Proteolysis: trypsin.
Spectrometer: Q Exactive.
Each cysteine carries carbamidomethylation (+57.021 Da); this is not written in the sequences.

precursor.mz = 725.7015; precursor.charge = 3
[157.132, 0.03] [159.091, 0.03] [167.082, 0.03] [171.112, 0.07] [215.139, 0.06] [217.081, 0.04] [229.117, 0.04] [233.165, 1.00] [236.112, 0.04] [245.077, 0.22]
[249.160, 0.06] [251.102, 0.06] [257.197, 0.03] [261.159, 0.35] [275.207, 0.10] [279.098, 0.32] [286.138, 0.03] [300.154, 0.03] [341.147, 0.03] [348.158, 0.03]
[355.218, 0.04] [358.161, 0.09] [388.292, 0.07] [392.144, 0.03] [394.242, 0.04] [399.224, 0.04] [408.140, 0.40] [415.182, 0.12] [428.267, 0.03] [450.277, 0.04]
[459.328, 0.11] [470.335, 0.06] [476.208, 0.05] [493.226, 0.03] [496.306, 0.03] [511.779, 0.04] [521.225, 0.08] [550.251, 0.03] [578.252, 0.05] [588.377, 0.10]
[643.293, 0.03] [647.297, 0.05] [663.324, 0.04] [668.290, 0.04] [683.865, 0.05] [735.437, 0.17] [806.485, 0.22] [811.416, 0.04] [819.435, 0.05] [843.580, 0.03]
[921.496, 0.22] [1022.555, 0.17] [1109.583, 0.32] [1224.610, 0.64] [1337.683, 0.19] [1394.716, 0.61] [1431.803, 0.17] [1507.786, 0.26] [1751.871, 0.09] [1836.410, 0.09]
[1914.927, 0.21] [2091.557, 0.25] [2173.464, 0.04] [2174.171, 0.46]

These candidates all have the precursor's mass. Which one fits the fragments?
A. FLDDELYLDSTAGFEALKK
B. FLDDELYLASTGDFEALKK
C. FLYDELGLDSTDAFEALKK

FLYDELGLDSTDAFEALKK, labeled C.

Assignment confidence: very high, 99%
Interpreted peaks:
y2: 275.207
y3: 388.292
y4: 459.328
y5: 588.377
y6: 735.437
y7: 806.485
y8: 921.496
y9: 1022.555
y9++: 511.779
y10: 1109.583
y11: 1224.610
y12: 1337.683
y13: 1394.716
y14: 1507.786
y16: 1751.871
y17: 1914.927
b2: 261.159
b5: 668.290
y2-H2O: 257.197
a2: 233.165
int. LG: 171.112
int. TD: 217.081
int. LD: 229.117
int. DE: 245.077
int. YD-CO: 251.102
int. YD: 279.098
int. GLD: 286.138
int. ELG: 300.154
int. DEL: 358.161
int. LGLD: 399.224
int. YDE: 408.140
int. DELG: 415.182
int. LYDE: 521.225